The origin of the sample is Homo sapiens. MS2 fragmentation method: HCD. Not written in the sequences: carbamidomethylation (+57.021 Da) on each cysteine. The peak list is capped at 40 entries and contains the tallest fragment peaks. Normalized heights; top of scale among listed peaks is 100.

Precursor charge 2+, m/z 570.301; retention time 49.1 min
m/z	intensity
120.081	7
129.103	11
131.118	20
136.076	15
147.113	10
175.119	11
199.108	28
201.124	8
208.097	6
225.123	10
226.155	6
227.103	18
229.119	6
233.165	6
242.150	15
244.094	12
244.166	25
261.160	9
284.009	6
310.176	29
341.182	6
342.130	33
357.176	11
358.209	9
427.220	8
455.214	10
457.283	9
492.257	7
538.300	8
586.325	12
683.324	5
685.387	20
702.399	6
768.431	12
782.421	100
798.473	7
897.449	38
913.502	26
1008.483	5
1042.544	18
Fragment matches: y1-H2O (129.103), y1 (147.113), a2 (199.108), y2-H2O (226.155), b2 (227.103), y2 (244.166), y3-NH3 (341.182), b3 (342.130), y3 (358.209), a4 (427.220), b4 (455.214), y5 (586.325), b6 (683.324), y6 (685.387), y7 (798.473), y8 (913.502), y9 (1042.544)
Top hit: PEDLVEVNPK [high]
Mods: none
Cleavages seen: 9 of 9
Source protein: Plastin-2 (LCP1, P13796)
Species: Homo sapiens
Order taken from the database: none